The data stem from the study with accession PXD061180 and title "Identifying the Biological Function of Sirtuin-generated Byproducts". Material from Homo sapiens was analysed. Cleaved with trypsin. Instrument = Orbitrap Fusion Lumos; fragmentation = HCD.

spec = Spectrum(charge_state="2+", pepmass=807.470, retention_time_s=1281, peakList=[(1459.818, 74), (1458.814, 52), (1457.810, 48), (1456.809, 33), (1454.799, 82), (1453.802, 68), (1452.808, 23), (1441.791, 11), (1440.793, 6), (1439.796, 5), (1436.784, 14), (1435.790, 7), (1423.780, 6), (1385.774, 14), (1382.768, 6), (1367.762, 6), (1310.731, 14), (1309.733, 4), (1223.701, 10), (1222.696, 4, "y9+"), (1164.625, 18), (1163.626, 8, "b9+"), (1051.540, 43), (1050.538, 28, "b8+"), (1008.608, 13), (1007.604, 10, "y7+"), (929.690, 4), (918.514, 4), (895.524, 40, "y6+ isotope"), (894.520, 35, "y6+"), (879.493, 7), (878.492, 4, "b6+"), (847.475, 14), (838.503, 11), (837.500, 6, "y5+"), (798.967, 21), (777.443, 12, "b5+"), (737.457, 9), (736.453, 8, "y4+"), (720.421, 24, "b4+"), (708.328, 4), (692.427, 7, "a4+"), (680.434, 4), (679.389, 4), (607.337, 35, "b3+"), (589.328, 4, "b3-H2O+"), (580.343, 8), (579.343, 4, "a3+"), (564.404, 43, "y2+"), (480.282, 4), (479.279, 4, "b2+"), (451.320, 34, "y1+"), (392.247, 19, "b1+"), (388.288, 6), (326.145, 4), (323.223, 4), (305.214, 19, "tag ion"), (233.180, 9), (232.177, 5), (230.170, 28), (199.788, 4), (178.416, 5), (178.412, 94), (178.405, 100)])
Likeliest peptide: [TMTpro]-SSQIGTGDLK[TMTpro]
Estimated confidence: secure, 99%
Elemental formula: C57[13C]14H122N14[15N]4O23
Calculated mass: 1612.9281 Da
Backbone bonds with an ion: 8 of 9
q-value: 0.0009
Source protein: Lysine-specific demethylase 3A (KDM3A, Q9Y4C1)
Position in protein: 372-381
Measured neutral mass: 1612.925 Da
Order not fixed by the main ion series: G7-D8